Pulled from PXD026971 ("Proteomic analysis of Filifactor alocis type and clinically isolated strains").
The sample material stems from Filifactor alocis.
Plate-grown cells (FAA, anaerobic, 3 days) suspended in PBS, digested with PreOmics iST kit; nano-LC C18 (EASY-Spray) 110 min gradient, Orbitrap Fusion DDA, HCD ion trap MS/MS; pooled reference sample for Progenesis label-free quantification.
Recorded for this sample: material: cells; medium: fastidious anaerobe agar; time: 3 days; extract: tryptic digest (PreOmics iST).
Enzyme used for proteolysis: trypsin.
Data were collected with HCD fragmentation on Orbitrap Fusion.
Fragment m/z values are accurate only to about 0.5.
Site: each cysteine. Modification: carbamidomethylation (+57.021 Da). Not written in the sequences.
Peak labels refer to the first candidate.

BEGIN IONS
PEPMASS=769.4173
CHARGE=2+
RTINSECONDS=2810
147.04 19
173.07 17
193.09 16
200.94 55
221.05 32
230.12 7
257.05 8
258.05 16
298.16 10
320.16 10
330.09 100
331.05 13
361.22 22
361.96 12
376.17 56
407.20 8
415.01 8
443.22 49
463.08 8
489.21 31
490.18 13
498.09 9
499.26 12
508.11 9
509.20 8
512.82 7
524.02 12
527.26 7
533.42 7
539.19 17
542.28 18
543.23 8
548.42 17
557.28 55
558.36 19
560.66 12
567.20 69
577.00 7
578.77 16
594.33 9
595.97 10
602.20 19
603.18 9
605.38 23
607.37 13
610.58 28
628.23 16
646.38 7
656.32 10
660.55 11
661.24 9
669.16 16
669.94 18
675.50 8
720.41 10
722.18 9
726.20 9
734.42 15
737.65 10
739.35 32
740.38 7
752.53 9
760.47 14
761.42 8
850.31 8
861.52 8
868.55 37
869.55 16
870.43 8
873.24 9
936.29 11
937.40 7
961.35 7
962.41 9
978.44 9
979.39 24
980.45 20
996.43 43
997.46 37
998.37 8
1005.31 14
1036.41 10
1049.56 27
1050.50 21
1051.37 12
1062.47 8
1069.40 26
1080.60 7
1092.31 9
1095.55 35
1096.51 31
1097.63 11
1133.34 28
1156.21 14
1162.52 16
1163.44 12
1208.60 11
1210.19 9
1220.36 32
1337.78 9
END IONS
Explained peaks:
- 147.04: y1
- 173.07: a2
- 200.94: b2
- 257.05: y2-18
- 258.05: y2-17
- 330.09: b3
- 376.17: y3
- 415.01: a4
- 443.22: b4
- 489.21: y4
- 490.18: y4 M+1
- 542.28: b5
- 543.23: b5 M+1
- 548.42: y9(2+)
- 602.20: y5
- 603.18: y5 M+1
- 739.35: y6
- 740.38: y6 M+1
- 760.47: precursor-18(2+)
- 850.31: y7-18
- 868.55: y7
- 869.55: y7 M+1
- 936.29: b8
- 937.40: b8 M+1
- 978.44: y8-18
- 996.43: y8
- 1049.56: b9
- 1050.50: b9 M+1
- 1095.55: y9
- 1162.52: b10
- 1163.44: b10 M+1
- 1208.60: y10
- 1337.78: y11
Proposed peptide: AEELVQEHIITQK - near certain, 99%
PTMs: none | Monoisotopic mass: 1536.8148 Da | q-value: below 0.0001 | Protein match: Uncharacterized protein (HMPREF0389_00864, D6GQ89) | Position in protein: 80-92 | Protein's organism: Filifactor alocis | Measured neutral mass: 1536.820 Da